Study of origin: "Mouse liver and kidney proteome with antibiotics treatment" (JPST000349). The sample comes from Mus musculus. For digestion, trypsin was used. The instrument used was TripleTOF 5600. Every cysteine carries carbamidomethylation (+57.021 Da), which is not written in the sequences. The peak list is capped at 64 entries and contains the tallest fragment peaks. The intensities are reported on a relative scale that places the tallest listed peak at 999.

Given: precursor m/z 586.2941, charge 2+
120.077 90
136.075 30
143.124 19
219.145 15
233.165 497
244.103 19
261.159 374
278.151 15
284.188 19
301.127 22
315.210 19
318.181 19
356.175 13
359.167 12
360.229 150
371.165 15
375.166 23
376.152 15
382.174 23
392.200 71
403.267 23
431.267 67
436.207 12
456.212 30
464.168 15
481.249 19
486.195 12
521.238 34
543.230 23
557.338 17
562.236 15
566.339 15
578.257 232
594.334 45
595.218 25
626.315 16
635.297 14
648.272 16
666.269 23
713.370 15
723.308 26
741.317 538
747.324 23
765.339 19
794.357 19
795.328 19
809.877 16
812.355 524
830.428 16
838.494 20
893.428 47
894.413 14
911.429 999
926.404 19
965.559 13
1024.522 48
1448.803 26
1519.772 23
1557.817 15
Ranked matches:
  FIVAYGENMK 99%
Chemical formula: C54H82N12O15S
Calculated mass: 1170.5743 Da
Precursor error: -0.6 ppm
Matched intensity: 84%
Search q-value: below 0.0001
Precursor neutral mass: 1170.574 Da
Order not fixed by the main ion series: M9-K10
Ion assignments: 911.429: y8 | 741.317: y6 | 812.355: y7 | 233.165: a2 | 261.159: b2 | 578.257: y5 | 360.229: b3 | 392.200: y3 | 431.267: b4 | 1024.522: y9 | 893.428: y8-H2O | 594.334: b5 | 521.238: y4 | 136.075: Y immonium | 456.212: y8++ | 723.308: y6-H2O | 375.166: y3-NH3 | 403.267: a4 | 795.328: y7-NH3 | 794.357: y7-H2O | 371.165: y6++ | 278.151: y2 | 894.413: y8-NH3